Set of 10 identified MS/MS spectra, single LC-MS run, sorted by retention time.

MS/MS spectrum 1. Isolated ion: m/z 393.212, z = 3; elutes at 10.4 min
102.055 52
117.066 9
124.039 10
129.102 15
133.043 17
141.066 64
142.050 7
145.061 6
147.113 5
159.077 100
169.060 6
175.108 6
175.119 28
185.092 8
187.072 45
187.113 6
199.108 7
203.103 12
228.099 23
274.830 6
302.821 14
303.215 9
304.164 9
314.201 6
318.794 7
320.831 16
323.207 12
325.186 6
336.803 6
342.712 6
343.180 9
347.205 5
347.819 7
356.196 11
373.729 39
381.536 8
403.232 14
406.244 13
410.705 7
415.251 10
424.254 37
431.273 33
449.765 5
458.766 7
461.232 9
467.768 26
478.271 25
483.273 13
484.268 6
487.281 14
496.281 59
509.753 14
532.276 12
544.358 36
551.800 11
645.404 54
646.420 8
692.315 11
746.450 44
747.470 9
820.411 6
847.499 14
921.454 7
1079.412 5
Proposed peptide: GQ[Deamidated]GSTTTLQKR
Probability correct: 95%
Not ruled out: n/a
Ions assigned: 117.066 GS-CO internal; 145.061 GS internal; 159.077 a2; 169.060 b2-H2O; 175.108 TT-CO internal; 175.119 y1; 185.092 TT-H2O internal; 187.072 b2; 203.103 TT internal; 303.215 y2; 314.201 y5-H2O^2+; 323.207 y5^2+; 373.729 y6^2+; 415.251 y7-H2O^2+; 424.254 y7^2+; 431.273 y3; 458.766 y8-H2O^2+; 467.768 y8^2+; 496.281 y9^2+; 544.358 y4; 551.800 y10-H2O^2+; 645.404 y5; 746.450 y6; 847.499 y7

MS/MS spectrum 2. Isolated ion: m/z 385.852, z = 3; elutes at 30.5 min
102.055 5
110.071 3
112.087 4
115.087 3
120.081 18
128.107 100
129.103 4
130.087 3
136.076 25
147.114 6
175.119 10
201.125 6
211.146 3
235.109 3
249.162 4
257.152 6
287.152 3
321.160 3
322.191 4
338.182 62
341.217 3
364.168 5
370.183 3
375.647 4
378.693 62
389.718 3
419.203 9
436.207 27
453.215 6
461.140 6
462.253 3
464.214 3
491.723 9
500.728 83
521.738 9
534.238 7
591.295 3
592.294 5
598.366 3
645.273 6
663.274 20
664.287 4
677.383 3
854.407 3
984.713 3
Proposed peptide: [Acetyl]-LEDFRDYR
Probability correct: 99%
Not ruled out: n/a
Ions assigned: 102.055 imm. E; 112.087 imm. R-NH3; 120.081 imm. F; 128.107 a1; 136.076 imm. Y; 175.119 y1; 257.152 a2; 338.182 y2; 370.183 y5-NH3^2+; 378.693 y5^2+; 419.203 DFR internal; 436.207 y6^2+; 491.723 y7-H2O^2+; 500.728 y7^2+; 591.295 y4-H2O

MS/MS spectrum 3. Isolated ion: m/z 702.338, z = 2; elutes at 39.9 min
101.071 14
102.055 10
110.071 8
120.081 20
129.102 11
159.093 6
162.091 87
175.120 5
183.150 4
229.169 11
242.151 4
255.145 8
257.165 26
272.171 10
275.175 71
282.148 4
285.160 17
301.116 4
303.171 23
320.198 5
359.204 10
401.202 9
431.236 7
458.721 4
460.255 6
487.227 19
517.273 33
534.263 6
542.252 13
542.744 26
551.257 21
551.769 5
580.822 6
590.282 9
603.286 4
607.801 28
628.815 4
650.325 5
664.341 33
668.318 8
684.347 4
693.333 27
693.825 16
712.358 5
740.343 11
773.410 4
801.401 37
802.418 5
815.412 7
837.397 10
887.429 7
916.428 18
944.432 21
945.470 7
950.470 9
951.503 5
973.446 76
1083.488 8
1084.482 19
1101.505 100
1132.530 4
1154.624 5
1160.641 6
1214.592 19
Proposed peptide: [Acetyl]-FLQGDHFGTSPR
Probability correct: 99%
Not ruled out: n/a
Ions assigned: 101.071 imm. Q; 110.071 imm. H; 120.081 imm. F; 162.091 a1; 175.120 y1; 242.151 LQ internal; 255.145 y2-NH3; 272.171 y2; 275.175 a2; 285.160 b2-H2O; 301.116 QGD internal; 303.171 b2; 359.204 y3; 401.202 y7^2+; 431.236 b3; 458.721 y8^2+; 460.255 y4; 487.227 y9^2+; 517.273 y5; 542.252 y10-H2O^2+; 542.744 y10-NH3^2+; 551.257 y10^2+; 603.286 b5; 607.801 y11^2+; 664.341 y6; 693.333 parent-H2O^2+; 693.825 parent-NH3^2+; 740.343 b6; 801.401 y7; 916.428 y8; 944.432 b8; 973.446 y9; 1083.488 y10-H2O; 1084.482 y10-NH3; 1101.505 y10; 1214.592 y11

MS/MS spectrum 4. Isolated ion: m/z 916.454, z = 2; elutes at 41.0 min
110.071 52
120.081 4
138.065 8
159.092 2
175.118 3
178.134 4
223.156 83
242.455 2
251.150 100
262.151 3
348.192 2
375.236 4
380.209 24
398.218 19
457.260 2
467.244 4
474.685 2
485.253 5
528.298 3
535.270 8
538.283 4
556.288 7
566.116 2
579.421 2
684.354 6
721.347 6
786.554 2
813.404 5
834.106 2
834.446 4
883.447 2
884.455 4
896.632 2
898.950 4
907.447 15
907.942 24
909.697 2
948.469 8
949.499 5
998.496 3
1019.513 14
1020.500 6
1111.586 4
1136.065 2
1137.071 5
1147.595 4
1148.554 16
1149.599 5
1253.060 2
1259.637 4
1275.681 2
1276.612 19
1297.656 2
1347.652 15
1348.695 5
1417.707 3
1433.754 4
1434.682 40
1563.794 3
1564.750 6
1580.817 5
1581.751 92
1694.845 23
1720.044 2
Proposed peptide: HLFSAQQ[Deamidated]ANLWC[Carbamidomethyl]LSR
Probability correct: 98%
Not ruled out: n/a
Ions assigned: 110.071 imm. H; 120.081 imm. F; 159.092 imm. W; 175.118 y1; 223.156 a2; 251.150 b2; 262.151 y2; 348.192 LFS internal; 375.236 y3; 380.209 b3-H2O; 398.218 b3; 457.260 a4; 467.244 b4-H2O; 485.253 b4; 535.270 y4; 538.283 b5-H2O; 556.288 b5; 684.354 b6; 721.347 y5; 907.447 parent-H2O^2+; 907.942 parent-NH3^2+; 948.469 y7; 1019.513 y8; 1148.554 y9; 1276.612 y10; 1347.652 y11; 1434.682 y12; 1581.751 y13; 1694.845 y14

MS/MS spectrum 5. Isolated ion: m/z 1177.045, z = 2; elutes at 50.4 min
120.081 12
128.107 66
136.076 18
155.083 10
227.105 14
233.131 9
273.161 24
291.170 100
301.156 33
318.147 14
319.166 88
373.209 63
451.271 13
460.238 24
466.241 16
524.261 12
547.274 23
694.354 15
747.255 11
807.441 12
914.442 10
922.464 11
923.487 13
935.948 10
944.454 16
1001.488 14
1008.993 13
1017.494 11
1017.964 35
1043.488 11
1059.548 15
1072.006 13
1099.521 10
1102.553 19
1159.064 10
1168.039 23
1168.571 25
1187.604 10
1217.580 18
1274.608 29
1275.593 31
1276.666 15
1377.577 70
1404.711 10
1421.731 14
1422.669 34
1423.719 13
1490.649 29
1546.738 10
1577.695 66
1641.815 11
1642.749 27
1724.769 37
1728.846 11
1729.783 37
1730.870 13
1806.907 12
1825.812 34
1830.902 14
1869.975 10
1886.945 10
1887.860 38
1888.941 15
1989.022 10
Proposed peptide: [Carbamyl]-LYFGTSGYFSQHDLFSSPEK
Probability correct: 90%
Not ruled out: n/a
Ions assigned: 120.081 imm. F; 136.076 imm. Y; 373.209 y3; 460.238 y4; 524.261 b4; 547.274 y5; 694.354 y6; 807.441 y7; 922.464 y8; 1168.039 parent-H2O^2+; 1274.608 y11; 1642.749 b14-NH3

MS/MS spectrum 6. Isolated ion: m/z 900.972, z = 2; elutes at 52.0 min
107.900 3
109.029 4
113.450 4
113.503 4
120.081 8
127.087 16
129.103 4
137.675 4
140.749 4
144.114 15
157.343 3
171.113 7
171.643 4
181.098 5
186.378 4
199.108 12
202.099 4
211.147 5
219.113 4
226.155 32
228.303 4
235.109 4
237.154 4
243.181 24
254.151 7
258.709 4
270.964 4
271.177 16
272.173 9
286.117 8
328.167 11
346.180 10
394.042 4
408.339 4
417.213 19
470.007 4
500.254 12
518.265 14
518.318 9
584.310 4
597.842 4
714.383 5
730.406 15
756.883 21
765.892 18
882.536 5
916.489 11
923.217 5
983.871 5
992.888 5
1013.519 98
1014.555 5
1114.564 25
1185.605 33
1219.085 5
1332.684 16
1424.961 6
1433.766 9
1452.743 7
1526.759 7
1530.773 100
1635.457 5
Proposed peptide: [Carbamyl]-KVPTFATPWPDFVPR
Probability correct: 95%
Not ruled out: n/a
Ions assigned: 120.081 imm. F; 144.114 a1; 171.113 PT-CO internal; 181.098 PT-H2O internal; 199.108 PT internal; 219.113 FA internal; 243.181 a2; 254.151 b2-NH3; 271.177 b2; 272.173 y2; 417.213 PTFA internal; 756.883 b13-NH3^2+; 765.892 y13^2+; 1013.519 y8; 1114.564 y9; 1185.605 y10; 1332.684 y11; 1530.773 y13

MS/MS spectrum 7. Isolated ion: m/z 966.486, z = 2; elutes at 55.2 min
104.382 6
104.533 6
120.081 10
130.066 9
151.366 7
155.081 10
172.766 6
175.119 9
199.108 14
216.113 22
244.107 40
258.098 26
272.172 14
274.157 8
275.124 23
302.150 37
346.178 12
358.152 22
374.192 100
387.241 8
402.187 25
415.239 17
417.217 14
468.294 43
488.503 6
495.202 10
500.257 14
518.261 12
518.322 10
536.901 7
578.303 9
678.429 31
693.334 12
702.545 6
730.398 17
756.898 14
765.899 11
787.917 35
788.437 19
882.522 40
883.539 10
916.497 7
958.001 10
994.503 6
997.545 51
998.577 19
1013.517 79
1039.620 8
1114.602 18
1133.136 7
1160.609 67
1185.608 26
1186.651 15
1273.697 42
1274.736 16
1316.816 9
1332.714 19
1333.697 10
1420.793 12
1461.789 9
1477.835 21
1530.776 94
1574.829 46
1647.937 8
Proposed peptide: GWNPGFLYN[Deamidated]GFPLPPVR
Probability correct: 90%
Not ruled out: n/a
Ions assigned: 120.081 imm. F; 175.119 y1; 216.113 a2; 244.107 b2; 302.150 PGF internal; 358.152 b3; 468.294 y4; 495.202 b5-NH3; 678.429 y6; 787.917 y14^2+; 882.522 y8; 997.545 y9; 1160.609 y10; 1273.697 y11; 1574.829 y14

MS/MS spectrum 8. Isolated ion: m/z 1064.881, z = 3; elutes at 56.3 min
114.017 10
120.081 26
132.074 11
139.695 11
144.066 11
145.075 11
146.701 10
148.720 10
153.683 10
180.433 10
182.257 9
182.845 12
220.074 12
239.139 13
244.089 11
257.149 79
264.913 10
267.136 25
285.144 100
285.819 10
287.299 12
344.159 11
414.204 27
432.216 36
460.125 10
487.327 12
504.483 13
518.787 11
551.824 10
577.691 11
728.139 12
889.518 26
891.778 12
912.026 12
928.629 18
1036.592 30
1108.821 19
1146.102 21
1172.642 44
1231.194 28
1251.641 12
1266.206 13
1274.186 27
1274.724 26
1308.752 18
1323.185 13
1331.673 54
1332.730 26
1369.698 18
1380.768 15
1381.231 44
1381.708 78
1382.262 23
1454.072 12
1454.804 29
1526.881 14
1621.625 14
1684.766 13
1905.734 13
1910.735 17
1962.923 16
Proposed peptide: [Acetyl]-ELFVDSGLLRPMVEGQSQQFSVSENLLK
Probability correct: 90%
Not ruled out: n/a
Ions assigned: 120.081 imm. F; 144.066 a1; 257.149 a2; 267.136 b2-H2O; 285.144 b2; 344.159 QSQ internal; 414.204 b3-H2O; 432.216 b3; 487.327 y4; 518.787 y9^2+; 889.518 y8; 1036.592 y9; 1172.642 b10; 1274.186 y23^2+; 1323.185 y24-NH3^2+; 1331.673 y24^2+; 1381.231 y25^2+

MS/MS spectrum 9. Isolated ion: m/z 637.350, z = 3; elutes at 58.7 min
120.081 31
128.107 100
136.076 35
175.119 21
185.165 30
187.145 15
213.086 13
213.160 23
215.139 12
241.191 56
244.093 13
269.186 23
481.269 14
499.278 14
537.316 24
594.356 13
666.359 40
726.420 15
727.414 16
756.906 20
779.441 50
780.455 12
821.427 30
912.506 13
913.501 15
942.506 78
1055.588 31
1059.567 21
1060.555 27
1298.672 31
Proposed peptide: [Acetyl]-LLETIDQLYLEYAKR
Probability correct: 99%
Not ruled out: n/a
Ions assigned: 128.107 a1; 136.076 imm. Y; 175.119 y1; 187.145 TI-CO internal; 215.139 TI internal; 241.191 a2; 244.093 DQ internal; 269.186 b2; 481.269 b4-H2O; 499.278 b4; 537.316 y4; 666.359 y5; 756.906 y12^2+; 779.441 y6; 821.427 y13^2+; 942.506 y7; 1055.588 y8; 1298.672 y10

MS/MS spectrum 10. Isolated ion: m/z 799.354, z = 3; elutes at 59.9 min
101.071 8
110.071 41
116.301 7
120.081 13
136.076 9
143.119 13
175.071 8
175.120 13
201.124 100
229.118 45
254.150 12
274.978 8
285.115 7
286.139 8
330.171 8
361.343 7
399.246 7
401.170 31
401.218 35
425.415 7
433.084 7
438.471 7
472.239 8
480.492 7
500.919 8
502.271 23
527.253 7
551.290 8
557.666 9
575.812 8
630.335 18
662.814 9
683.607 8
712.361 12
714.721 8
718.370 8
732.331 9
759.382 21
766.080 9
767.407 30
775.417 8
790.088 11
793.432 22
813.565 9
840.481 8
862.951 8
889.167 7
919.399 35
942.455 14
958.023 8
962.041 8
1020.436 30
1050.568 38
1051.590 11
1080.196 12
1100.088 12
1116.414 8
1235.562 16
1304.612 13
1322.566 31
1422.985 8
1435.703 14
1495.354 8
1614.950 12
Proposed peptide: DLGDVMETVLSSQTC[Carbamidomethyl]EQTPER picked at isotope +1
Probability correct: 85%
Not ruled out: DLGDVMETVLSSQ[Deamidated]TC[Carbamidomethyl]EQTPER (5%)
Either deamidation, or the instrument picked a heavier isotope.
Ions assigned under the best match: 101.071 imm. Q; 175.120 y1; 201.124 a2; 229.118 b2; 286.139 b3; 401.170 b4; 401.218 y3; 502.271 y4; 630.335 y5; 919.399 y7; 1020.436 y8; 1235.562 y10; 1322.566 y11

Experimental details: The sample was prepared from Homo sapiens. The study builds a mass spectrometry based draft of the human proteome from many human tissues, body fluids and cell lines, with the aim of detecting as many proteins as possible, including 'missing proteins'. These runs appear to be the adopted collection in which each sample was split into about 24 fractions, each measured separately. Digestion enzyme: trypsin. How were the ions fragmented? By HCD.